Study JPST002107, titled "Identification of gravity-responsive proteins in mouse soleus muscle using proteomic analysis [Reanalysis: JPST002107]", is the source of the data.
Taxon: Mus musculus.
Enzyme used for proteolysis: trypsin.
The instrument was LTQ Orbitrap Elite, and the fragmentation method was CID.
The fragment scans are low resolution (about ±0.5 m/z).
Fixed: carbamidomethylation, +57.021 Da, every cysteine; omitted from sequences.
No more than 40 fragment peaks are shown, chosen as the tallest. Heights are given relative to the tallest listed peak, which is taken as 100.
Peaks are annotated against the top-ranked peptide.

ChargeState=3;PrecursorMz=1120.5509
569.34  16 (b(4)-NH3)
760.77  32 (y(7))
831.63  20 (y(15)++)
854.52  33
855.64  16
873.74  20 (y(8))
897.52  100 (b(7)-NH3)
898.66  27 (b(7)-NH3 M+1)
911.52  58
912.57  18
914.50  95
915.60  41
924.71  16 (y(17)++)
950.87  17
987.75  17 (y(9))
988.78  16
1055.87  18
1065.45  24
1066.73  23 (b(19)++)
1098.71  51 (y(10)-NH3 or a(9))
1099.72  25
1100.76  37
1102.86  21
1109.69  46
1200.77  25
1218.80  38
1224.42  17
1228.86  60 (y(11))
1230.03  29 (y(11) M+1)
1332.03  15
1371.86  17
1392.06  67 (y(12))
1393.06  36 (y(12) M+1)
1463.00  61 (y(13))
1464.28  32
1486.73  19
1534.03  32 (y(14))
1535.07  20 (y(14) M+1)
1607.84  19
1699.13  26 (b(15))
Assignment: [Carbamyl]-QREEQAEPDGTEVADKAAYLQNLNSADLLK [25%]; or QREEQAEPDGTEVADK[Carbamyl]AAYLQNLNSADLLK [10%]
The doubt is over which residue is modified.
Neutral mass: 3358.631 Da